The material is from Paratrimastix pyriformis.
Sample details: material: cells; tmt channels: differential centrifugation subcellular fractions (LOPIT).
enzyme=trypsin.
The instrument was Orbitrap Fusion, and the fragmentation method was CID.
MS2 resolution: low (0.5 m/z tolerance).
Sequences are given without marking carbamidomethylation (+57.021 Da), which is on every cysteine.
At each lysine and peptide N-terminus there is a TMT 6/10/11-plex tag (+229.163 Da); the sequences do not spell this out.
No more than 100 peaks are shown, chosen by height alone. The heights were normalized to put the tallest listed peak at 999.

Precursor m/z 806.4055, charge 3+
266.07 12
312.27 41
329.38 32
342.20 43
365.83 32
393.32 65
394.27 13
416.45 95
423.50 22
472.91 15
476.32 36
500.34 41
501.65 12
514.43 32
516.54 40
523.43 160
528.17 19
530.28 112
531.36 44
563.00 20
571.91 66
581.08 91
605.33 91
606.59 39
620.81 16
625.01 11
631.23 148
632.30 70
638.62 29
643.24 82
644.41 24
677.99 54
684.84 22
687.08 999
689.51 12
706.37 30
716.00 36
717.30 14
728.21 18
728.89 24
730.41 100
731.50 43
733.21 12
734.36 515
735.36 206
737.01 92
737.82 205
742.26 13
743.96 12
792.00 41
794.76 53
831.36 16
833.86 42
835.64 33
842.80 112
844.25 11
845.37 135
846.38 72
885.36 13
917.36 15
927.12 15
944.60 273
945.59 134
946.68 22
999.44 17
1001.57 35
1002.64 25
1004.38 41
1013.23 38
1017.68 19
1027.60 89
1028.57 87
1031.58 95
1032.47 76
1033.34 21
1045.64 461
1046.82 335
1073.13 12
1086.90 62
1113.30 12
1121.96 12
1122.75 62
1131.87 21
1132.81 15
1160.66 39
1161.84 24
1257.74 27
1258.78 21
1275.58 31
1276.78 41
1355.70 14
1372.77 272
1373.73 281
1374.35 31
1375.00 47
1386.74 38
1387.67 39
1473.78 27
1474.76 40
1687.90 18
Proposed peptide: VFEEPLTPDEWDVTHFAR
How sure: 99%
Alternative assignments: none found
PTMs: only the fixed ones | Precursor error: +1.8 ppm | Explained intensity: 75% | Bond coverage: 15 of 17 | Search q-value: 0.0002 | Protein: Nucleolar complex protein 4 (PAPYR_1605, A0ABQ8URZ4) | Protein positions: 443-460 | Taxon: Paratrimastix pyriformis | Observed mass: 2416.195 Da
Annotated peaks: 393.32 y3; 530.28 y4; 631.23 y5; 730.41 y6; 365.83 y6²⁺; 845.37 y7; 1031.58 y8; 1160.66 y9; 581.08 y9²⁺; 1275.58 y10; 638.62 y10²⁺; 1372.77 y11; 687.08 y11²⁺; 1473.78 y12; 737.82 y12²⁺; 842.80 y14²⁺; 329.38 b1; 476.32 b2; 605.33 b3; 734.36 b4; 416.45 b5²⁺; 1045.64 b7; 523.43 b7²⁺; 1257.74 b9; 1386.74 b10; 1687.90 b12; 1013.23 b15²⁺; 1027.60 b7-H2O; 684.84 b10-H2O²⁺; 944.60 b6 or b14²⁺; 394.27 y3 isotope; 531.36 y4 isotope; 632.30 y5 isotope; 731.50 y6 isotope; 735.36 b4 isotope; 846.38 y7 isotope; 1032.47 y8 isotope; 1046.82 b7 isotope; 1161.84 y9 isotope; 1258.78 b9 isotope; 1373.73 y11 isotope; 1387.67 b10 isotope